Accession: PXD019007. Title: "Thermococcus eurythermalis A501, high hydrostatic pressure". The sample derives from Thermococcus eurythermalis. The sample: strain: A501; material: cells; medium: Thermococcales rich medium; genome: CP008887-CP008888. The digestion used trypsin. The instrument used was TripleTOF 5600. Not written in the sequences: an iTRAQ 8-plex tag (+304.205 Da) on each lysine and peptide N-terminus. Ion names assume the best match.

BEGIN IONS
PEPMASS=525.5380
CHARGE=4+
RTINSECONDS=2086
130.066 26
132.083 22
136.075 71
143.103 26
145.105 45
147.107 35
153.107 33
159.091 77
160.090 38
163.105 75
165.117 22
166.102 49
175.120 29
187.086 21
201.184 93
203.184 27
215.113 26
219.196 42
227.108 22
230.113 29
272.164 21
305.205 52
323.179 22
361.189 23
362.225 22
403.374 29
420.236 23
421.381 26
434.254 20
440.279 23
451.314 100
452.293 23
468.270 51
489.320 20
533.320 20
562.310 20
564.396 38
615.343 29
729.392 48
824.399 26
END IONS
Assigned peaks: 451.314 is y1 +K, 564.396 is y2 +I, 468.270 is b1 +Y, 615.343 is b2 +F, 729.392 is b3 +N, 440.279 is a1, 136.075 is imm Y, 159.091 is imm W
Call: YFNYETQVWIK [99%]
Mods: only the fixed ones | Elemental formula: C87[13C]14H147N21[15N]2O25 | Precursor error: -5.7 ppm | Intensity explained: 30% | Bond coverage: 5 of 10 | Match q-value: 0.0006 | Taxon: Thermococcus eurythermalis | Order taken from the database: Y4-W9